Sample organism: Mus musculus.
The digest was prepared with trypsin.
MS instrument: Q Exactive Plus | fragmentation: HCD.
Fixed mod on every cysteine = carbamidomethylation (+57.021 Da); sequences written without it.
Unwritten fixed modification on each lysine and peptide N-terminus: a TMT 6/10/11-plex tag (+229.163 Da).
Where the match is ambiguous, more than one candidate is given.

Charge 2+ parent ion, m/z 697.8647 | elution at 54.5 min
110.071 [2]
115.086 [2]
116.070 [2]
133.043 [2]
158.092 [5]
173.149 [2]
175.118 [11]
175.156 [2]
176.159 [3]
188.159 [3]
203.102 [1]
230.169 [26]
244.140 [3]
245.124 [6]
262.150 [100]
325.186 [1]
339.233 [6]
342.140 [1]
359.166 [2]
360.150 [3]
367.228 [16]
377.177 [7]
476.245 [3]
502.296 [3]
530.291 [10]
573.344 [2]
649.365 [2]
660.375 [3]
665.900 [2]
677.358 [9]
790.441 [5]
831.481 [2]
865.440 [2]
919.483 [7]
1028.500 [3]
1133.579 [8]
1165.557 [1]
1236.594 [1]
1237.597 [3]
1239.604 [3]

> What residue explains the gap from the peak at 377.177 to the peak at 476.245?
The distance between the peaks is 99.068, which fits the residue mass of valine (V), 99.068.

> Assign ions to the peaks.
y1+ +R at 175.118, y2+ +S at 262.150, y3+ +N[+0.9840] at 377.177, y4+ +V at 476.245, y7+ +FIE at 865.440, y8+ +Y at 1028.500, b1+ +H at 367.228, b2+ +Y at 530.291, b3+ +F at 677.358, b4+ +I at 790.441, b5+ +E at 919.483, b7+ +VN[+0.9840] at 1133.579, y1-NH3+ at 158.092, y2-H2O+ at 244.140, y2-NH3+ at 245.124, y3-H2O+ at 359.166, y3-NH3+ at 360.150, a1+ at 339.233, a2+ at 502.296, a3+ at 649.365, immonium H at 110.071, tag ion at 230.169

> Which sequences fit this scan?
  HYFIEVN[+0.9840]SR	firm

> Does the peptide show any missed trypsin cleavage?
Zero missed sites.